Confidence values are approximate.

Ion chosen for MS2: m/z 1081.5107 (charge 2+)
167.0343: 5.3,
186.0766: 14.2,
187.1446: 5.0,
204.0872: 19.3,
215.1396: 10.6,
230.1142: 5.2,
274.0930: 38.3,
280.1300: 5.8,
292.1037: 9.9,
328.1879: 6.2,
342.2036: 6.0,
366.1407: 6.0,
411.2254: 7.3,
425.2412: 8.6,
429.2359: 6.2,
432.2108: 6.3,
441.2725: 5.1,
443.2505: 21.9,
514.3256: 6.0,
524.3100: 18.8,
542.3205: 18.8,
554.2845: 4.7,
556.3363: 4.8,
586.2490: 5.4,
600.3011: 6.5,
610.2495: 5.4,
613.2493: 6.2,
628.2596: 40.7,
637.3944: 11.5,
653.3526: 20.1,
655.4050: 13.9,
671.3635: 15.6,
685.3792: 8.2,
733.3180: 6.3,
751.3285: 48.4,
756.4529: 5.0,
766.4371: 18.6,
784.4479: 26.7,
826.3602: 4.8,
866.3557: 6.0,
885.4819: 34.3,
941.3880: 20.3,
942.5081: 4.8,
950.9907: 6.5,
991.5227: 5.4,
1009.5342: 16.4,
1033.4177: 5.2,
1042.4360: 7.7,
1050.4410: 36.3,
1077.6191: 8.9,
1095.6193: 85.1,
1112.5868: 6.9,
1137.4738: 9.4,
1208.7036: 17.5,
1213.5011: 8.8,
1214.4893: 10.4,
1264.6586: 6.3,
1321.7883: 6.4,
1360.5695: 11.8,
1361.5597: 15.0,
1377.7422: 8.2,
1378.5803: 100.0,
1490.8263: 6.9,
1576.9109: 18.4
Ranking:
- TLLDVLEPGSSPSDPTDTGNF, 99%
Theoretical neutral mass: 2161.0063 Da; Bond coverage: 10 of 20; Source protein: Gasdermin-A (GSDMA, Q96QA5); Position in protein: 59-79; Organism: Homo sapiens; Measured neutral mass: 2161.007 Da; Stretches of unproven order: T1-L2, L3-D4, P8-S10, P12-S13, P15-G19, N20-F21
Labelled peaks: a2 at 187.1446; b2 at 215.1396; y2 at 280.1300; int LDV at 328.1879; int LLD at 342.2036; b4-H2O at 425.2412; int LLDV at 441.2725; b4 at 443.2505; a5 at 514.3256; b5-H2O at 524.3100; b5 at 542.3205; int PTDTGN at 586.2490; int PSDPTD at 613.2493; b6-H2O at 637.3944; b6 at 655.4050; y7-H2O at 733.3180; y7 at 751.3285; a7 at 756.4529; b7-H2O at 766.4371; b7 at 784.4479; y8 at 866.3557; y10-NH3 at 1033.4177; y10 at 1050.4410; b11 at 1112.5868; y11 at 1137.4738; y14-H2O at 1360.5695; y14-NH3 at 1361.5597; y14 at 1378.5803

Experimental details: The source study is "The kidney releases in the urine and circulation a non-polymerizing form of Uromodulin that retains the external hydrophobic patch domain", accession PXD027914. The analysed material came from Homo sapiens. Experimental condition: method: Orbitrap Fusion Lumos, chymotrypsin digest, EThcD. Proteins were digested with chymotrypsin. Fragmentation mode: HCD.